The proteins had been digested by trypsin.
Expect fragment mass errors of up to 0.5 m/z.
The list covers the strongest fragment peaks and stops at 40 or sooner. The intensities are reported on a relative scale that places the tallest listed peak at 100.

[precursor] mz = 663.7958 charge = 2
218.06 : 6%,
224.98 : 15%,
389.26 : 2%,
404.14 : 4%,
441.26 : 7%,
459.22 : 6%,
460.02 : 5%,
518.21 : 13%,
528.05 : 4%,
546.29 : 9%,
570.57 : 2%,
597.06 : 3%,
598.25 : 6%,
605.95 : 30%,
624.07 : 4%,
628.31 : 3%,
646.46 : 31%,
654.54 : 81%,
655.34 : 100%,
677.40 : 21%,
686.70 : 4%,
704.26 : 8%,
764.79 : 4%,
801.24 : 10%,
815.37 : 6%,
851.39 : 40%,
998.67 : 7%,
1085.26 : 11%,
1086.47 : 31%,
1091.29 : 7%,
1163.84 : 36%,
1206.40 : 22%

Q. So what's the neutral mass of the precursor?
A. Result 1325.577 Da; calc: (m/z − 1.00728) × 2.

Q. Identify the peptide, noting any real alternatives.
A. QLSM[Oxidation]SSADSADAK
Conf.: high
Also possible: none in contention

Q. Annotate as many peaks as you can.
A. y2+ (218.06); b2-NH3+ (224.98); y4+ (404.14); b4-NH3+ (459.22); b5-NH3+ (546.29); y6+ (605.95); parent-H2O++ (654.54); y7+ (677.40); b7-NH3+ (704.26); y9+ (851.39); y11+ (1085.26); b11-H2O+ (1091.29)

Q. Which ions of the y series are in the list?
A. y2, y4, y6, y7, y9 and y11.

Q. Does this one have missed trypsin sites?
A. None.

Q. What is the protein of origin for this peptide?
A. Protein PRRC2B (PRRC2B, Q5JSZ5), residues 414 to 426.